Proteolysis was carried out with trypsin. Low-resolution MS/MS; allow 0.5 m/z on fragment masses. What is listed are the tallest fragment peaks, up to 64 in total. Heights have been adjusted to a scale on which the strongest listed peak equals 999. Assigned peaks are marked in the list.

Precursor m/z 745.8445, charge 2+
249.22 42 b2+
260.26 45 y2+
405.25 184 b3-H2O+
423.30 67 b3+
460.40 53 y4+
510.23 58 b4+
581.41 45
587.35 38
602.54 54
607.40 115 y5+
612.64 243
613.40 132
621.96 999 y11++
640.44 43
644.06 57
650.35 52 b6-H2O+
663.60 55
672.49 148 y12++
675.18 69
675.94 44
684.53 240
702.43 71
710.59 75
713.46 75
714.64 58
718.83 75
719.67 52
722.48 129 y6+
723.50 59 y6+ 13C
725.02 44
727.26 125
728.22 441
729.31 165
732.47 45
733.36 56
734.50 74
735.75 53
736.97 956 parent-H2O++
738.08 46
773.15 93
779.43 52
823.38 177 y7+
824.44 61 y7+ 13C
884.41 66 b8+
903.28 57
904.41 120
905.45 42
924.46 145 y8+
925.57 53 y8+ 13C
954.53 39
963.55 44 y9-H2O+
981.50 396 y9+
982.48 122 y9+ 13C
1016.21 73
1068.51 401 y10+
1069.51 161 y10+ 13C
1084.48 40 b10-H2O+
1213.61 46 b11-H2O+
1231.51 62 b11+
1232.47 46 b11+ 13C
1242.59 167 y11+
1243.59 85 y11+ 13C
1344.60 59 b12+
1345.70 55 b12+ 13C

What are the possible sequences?
FTC[Propionamide]SGTTDFAEIK (strong)

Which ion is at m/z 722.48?
m/z 722.48 is y6+: the last 6 residues (DFAEIK), charge 1+.

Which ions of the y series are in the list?
y2, y4, y5, y6, y7, y8, y9, y10, y11 and y12.

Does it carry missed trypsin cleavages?
No missed sites.